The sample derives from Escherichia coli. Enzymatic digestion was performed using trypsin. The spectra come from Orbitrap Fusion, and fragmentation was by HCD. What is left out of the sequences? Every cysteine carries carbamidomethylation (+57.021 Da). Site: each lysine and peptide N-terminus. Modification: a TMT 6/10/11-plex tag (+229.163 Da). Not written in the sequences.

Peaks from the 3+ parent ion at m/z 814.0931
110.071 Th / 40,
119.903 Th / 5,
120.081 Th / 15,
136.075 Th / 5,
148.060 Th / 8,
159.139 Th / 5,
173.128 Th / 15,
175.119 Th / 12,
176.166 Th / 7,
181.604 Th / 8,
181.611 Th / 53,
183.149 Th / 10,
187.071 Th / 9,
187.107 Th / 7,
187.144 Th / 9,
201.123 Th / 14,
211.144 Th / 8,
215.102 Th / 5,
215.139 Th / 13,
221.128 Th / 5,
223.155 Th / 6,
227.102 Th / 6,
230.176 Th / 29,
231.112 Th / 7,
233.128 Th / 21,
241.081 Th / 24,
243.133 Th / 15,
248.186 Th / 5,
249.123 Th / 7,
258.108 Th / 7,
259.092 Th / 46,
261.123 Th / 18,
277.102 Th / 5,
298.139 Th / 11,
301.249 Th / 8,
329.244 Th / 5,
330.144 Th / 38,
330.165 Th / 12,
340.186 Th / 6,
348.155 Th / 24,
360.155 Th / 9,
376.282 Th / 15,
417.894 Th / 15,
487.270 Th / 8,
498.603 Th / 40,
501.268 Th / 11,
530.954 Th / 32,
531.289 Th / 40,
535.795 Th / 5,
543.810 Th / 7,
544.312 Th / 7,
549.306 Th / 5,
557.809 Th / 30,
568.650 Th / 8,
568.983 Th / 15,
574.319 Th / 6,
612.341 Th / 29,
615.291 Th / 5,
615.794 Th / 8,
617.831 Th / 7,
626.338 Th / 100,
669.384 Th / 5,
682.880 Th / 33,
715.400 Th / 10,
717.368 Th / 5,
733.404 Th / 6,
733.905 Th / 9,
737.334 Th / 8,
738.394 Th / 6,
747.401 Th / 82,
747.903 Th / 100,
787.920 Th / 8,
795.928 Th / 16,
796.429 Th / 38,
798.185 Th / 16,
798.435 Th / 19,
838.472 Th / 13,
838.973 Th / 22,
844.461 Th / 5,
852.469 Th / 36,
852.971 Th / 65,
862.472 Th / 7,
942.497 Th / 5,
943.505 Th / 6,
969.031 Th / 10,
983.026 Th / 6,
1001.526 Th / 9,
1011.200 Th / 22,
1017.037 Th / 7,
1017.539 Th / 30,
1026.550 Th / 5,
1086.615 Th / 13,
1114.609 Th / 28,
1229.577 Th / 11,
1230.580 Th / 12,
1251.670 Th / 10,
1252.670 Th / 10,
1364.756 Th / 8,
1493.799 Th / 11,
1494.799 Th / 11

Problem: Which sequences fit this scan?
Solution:
* VRDDANTLHIEPLPYSLEE	99%

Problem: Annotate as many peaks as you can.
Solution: 148.06 (y1 +E), 277.10 (y2 +E), 737.33 (y6), 329.24 (b1 +V), 715.40 (b4 +RDD), 1001.53 (b7 +ANT), 501.27 (b7 2+), 1114.61 (b8 +L), 557.81 (b8 2+), 1251.67 (b9 +H), 626.34 (b9 2+), 1364.76 (b10 +I), 682.88 (b10 2+), 1493.80 (b11 +E), 747.40 (b11 2+), 795.93 (b12 2+ +P), 852.47 (b13 2+ +L), 259.09 (y2-H2O), 617.83 (b9-NH3 2+), 738.39 (b11-H2O 2+), 1017.04 (b16-H2O 2+), 1017.54 (b16-NH3 2+), 1086.62 (a8), 330.14 (internal-PYS-H2O), 330.17 (internal-SLE), 340.19 (internal-IEP), 348.16 (internal-PYS), 110.07 (Imm-H), 136.08 (Imm-Y), 747.90 (b11 2+ isotope), 852.97 (b13 2+ isotope), 1252.67 (b9 isotope), 1494.80 (b11 isotope)

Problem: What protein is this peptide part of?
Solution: tRNA-modifying protein YgfZ (ygfZ, P0ADE8), residues 308 to 326.

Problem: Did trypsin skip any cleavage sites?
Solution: Yes, 1: after R2.

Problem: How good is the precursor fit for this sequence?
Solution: +3.7 ppm, based on a calculated m/z of 814.0901.